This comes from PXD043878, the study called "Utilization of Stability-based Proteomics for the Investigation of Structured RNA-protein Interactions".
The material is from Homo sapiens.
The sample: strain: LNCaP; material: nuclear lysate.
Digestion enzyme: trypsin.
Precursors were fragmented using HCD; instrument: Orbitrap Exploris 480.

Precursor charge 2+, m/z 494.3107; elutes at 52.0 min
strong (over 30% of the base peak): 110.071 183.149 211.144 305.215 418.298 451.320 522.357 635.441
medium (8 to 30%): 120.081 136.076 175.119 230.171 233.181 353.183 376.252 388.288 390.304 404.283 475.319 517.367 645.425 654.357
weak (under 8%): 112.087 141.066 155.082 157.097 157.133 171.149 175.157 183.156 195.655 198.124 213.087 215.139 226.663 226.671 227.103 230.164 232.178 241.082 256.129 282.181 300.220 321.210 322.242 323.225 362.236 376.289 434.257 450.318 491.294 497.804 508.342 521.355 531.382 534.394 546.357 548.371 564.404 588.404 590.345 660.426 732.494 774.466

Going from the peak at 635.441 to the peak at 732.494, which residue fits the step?
Measured gap 97.053 versus residue mass 97.053: a match to proline (P).

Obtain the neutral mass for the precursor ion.
986.607 Da, which is the difference m/z − 1.00728 multiplied by 2.

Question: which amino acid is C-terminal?
Lysine [K].

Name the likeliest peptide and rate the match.
(+42.01)-AAAPALK(+304.21) - probable, 95%

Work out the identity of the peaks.
y1 451.32 | y3 635.44 | whole tag 305.22 | b4 353.18 | b3 256.13 | y2 564.40 | y4 732.49 | a2 157.10